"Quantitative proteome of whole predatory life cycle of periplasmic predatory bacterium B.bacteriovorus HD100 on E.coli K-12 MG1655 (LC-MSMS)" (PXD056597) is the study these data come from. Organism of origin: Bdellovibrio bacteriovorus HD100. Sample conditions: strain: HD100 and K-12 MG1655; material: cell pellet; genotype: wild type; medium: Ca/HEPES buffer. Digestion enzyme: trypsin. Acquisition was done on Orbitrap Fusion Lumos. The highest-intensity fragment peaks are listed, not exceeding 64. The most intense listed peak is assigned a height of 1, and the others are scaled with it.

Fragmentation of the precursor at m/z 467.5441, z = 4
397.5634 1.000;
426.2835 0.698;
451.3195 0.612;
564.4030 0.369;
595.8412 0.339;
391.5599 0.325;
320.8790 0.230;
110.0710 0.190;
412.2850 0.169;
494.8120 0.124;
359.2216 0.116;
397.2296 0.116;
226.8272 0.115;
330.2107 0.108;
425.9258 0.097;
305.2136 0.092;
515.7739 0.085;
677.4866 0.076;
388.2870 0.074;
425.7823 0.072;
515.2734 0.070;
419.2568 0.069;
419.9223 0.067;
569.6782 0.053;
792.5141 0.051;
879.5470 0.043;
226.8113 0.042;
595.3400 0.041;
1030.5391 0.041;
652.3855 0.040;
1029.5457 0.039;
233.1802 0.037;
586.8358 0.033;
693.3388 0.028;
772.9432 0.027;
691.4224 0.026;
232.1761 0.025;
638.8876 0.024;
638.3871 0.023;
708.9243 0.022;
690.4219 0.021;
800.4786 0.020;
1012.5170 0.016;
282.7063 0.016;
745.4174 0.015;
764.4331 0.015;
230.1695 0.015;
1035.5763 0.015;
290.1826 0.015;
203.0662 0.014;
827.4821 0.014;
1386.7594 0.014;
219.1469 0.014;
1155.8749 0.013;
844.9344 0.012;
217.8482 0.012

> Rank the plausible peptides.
{"[TMTpro]-NK[TMTpro]HSDIIK[TMTpro]": 0.99}

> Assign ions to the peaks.
110.0710 -> immonium H, 203.0662 -> SD internal, 282.7063 -> y2^2+, 305.2136 -> tag ion, 330.2107 -> b3^3+, 359.2216 -> b4^3+, 397.5634 -> b5^3+, 419.2568 -> b1, 426.2835 -> b2^2+, 451.3195 -> y1, 494.8120 -> b3^2+, 564.4030 -> y2, 586.8358 -> b5-18^2+, 595.8412 -> b5^2+, 652.3855 -> b6^2+, 677.4866 -> y3, 708.9243 -> b7^2+, 792.5141 -> y4, 879.5470 -> y5

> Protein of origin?
ATP synthase subunit alpha (atpA, Q6MGM5), residues 468 to 475.

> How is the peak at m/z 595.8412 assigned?
mz=595.8412; ion=b5^2+; description=the first 5 residues (NKHSD), charge 2+